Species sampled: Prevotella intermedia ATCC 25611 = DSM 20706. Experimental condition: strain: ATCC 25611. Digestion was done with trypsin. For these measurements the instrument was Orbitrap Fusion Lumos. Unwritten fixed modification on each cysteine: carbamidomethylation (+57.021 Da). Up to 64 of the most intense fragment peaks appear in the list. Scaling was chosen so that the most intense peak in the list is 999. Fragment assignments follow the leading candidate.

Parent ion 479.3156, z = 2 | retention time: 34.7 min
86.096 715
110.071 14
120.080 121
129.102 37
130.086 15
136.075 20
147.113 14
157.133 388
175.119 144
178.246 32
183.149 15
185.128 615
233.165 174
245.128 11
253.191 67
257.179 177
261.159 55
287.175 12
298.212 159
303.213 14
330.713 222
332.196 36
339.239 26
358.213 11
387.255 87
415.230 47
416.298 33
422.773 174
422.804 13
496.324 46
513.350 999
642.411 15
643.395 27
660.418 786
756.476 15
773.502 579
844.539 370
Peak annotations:
* 175.119 = y1
* 303.213 = y2
* 416.298 = y3
* 513.350 = y4
* 257.179 = y4^2+
* 660.418 = y5
* 330.713 = y5^2+
* 773.502 = y6
* 387.255 = y6^2+
* 844.539 = y7
* 422.773 = y7^2+
* 185.128 = b2
* 298.212 = b3
* 496.324 = y4-NH3
* 643.395 = y5-NH3
* 756.476 = y6-NH3
* 157.133 = a2
* 233.165 = int(IF-CO)
* 245.128 = int(FP)
* 261.159 = int(IF)
* 332.196 = int(AIF)
* 339.239 = int(PLK)
* 358.213 = int(IFP)
* 86.096 = immonium L/I
* 120.080 = immonium F
Possible peptides:
1. IAIFPLKR (0.99)
Modifications: none
Elemental formula: C47H80N12O9
Calculated monoisotopic mass: 956.6171 Da
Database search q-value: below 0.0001
Precursor neutral mass: 956.617 Da